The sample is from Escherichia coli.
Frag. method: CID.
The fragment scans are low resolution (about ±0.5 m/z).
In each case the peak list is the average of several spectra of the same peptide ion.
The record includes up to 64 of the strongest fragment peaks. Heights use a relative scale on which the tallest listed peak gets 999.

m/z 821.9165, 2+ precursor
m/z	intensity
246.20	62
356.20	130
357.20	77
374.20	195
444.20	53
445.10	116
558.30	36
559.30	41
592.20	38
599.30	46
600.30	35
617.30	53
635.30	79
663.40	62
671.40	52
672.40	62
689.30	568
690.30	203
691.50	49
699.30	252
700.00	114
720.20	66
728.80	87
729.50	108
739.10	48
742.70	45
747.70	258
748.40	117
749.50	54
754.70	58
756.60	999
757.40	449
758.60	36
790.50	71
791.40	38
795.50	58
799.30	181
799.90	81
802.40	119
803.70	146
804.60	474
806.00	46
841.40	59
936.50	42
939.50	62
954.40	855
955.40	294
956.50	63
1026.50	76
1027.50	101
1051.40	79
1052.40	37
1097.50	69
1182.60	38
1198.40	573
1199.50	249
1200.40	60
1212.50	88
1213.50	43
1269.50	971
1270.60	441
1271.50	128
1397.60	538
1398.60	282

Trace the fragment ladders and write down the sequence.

The 2+ precursor ion, m/z 821.9165, has neutral mass 1641.818 Da.

Take water plus a proton (19.018) as the start and read the y series from the C-terminus:
y2 246.20: +227.18 = tentatively A + R, or K/Q + V, or L/I + N, order unknown
y3 374.20: +128.00 = K/Q
y4 445.10: +70.90 = A
y5 592.20: +147.10 = F
y6 689.30: +97.10 = P
y7 802.40: +113.10 = L/I
y8 939.50: +137.10 = H
y9 1026.50: +87.00 = S
y10 1097.50: +71.00 = A
y11 1212.50: +115.00 = D
From the last y ion to the intact peptide (MH+): 430.33 = a stretch that the mass alone does not identify

b ladder, read from the N-terminal end, beginning with a proton (1.007):
b ion 617.30: +616.29 = a stretch that the mass alone does not identify
b ion 841.40: +224.10 = tentatively H + S, order unknown
b ion 954.40: +113.00 = L/I
b ion 1051.40: +97.00 = P
b ion 1198.40: +147.00 = F
b ion 1269.50: +71.10 = A
b ion 1397.60: +128.10 = K/Q
MH+ - H2O - last b ion: 227.22 = tentatively A + R, or K/Q + V, or L/I + N, order unknown

What the steps support is <gap 430.33>DASHLPFA(K/Q)<gap 227.18>; they leave the rest open. L = Leu or Ile.

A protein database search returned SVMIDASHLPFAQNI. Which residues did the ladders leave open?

SVMI weighs 430.225, for the gap of 430.33.
NI weighs 227.127, for the gap of 227.18.
Calculated mass 1641.818 Da; observed 1641.818 Da.

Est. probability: 99%
Marked peaks: 756.60 b14++; 1269.50 b12; 954.40 b9; 1198.40 b11; 689.30 y6; 1397.60 b13; 1270.60 b12 13C; 955.40 b9 13C; 1398.60 b13 13C; 699.30 b13++; 1199.50 b11 13C; 690.30 y6 13C; 374.20 y3; 356.20 y3-H2O; 802.40 y7; 445.10 y4; 1212.50 y11; 728.80 y13++; 1051.40 b10; 1026.50 y9; 1097.50 y10; 246.20 y2; 939.50 y8; 663.40 y12++; 841.40 b8; 617.30 b6; 599.30 b6-H2O; 1213.50 y11 13C; 936.50 b9-H2O; 592.20 y5; 1052.40 b10 13C